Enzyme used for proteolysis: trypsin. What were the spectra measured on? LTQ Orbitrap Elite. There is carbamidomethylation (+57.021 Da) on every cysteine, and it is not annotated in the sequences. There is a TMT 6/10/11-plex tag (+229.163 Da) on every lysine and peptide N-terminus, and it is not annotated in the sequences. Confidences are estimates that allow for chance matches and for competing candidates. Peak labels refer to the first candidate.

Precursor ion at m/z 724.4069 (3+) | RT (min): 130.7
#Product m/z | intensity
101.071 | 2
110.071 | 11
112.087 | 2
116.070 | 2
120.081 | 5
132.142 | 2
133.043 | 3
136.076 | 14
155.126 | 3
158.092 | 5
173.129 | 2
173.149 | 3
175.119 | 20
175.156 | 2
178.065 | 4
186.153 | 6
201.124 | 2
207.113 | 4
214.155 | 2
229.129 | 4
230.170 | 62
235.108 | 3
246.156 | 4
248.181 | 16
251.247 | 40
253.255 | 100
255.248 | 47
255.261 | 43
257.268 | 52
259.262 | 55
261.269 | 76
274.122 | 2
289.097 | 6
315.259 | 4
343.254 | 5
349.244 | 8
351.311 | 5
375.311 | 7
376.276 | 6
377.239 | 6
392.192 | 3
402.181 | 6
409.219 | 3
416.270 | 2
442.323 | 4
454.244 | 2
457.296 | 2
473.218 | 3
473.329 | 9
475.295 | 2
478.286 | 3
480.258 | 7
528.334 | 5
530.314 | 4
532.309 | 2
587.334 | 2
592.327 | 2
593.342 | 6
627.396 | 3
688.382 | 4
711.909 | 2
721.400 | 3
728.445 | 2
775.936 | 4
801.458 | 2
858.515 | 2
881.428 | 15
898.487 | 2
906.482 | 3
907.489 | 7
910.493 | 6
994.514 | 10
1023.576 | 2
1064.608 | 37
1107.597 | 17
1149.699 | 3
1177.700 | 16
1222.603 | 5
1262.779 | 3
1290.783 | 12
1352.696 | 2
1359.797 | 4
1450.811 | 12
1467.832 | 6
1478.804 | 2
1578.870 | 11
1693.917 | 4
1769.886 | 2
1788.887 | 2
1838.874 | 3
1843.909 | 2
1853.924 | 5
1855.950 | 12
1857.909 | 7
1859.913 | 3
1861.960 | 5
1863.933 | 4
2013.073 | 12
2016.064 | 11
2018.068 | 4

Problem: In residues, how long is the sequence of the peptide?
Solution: The peptide has 14 residues.

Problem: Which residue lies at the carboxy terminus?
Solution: Arginine (R).

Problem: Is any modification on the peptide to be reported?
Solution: No reportable modification.

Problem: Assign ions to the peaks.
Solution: 175.119 y1 +R | 246.156 y2 +A | 409.219 y3 +Y | 480.258 y4 +A | 593.342 y5 +I | 721.400 y6 +Q | 881.428 y7 +C | 994.514 y8 +I | 1107.597 y9 +I | 1693.917 y12 +NKD | 377.239 b1 +F | 478.286 b2 +T | 592.327 b3 +N | 475.295 b4++ +K | 1064.608 b5 +D | 1177.700 b6 +I | 1290.783 b7 +I | 1450.811 b8 +C | 1578.870 b9 +Q | 158.092 y1-NH3 | 229.129 y2-NH3 | 392.192 y3-NH3 | 349.244 a1 | 1149.699 a6 | 1262.779 a7 | 402.181 ICQ internal | 473.218 CQIA internal | 587.334 NKD internal | 688.382 TNKD internal | 101.071 imm Q | 112.087 imm R-NH3 | 120.081 imm F | 133.043 imm C(cam) | 136.076 imm Y | 230.170 whole tag

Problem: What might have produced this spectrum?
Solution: FTNKDIICQIAYAR
Estimated confidence: 0.99

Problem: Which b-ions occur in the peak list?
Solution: b1, b2, b3, b4, b5, b6, b7, b8 and b9.